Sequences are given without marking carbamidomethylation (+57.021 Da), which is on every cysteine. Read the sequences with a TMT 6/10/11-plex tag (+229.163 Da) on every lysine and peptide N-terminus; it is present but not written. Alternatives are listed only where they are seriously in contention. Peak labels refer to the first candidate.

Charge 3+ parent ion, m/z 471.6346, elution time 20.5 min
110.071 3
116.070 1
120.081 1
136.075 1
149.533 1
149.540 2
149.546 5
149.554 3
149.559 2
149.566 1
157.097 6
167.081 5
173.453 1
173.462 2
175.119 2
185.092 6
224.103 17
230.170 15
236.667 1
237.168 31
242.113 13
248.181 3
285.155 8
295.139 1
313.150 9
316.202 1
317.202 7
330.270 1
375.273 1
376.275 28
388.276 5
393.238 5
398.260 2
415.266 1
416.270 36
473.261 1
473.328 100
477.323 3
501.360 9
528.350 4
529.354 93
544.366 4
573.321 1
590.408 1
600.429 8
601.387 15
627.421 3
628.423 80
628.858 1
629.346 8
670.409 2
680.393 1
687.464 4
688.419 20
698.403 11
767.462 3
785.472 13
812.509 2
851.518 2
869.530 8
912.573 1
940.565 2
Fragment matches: y1 at 376.275; y2 at 473.328; y2²⁺ at 237.168; y3 at 544.366; y4 at 601.387; y5 at 688.419; y6 at 785.472; y6²⁺ at 393.238; b1 at 317.202; b2 at 416.270; b3 at 529.354; b4 at 628.423; b6 at 812.509; b7 at 869.530; b8 at 940.565; y5-H2O at 670.409; y6-H2O at 767.462; b2-H2O at 398.260; b7-H2O at 851.518; a2 at 388.276; a3 at 501.360; a4 at 600.429; a8 at 912.573; int(PS-CO) at 157.097; int(PS-H2O) at 167.081; int(PS) at 185.092; int(PSG-H2O) at 224.103; int(PSG) at 242.113; int(PSGA) at 313.150; intact tag at 230.170
Sequences that fit:
#1 SVIVPSGAPK, 99%
Modifications: only the fixed ones
Formula: C59[13C]8H115N13[15N]2O17
Precursor error: +1.1 ppm
Taxon: Homo sapiens
Measured neutral mass: 1411.882 Da

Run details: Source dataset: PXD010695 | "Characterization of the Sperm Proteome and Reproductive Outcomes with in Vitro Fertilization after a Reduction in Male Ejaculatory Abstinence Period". The sample was taken from Homo sapiens. Experimental condition: material: sperm from semen; clinical group: normal. Cleavage enzyme: trypsin. Spectra were acquired by HCD fragmentation; the instrument was Orbitrap Fusion.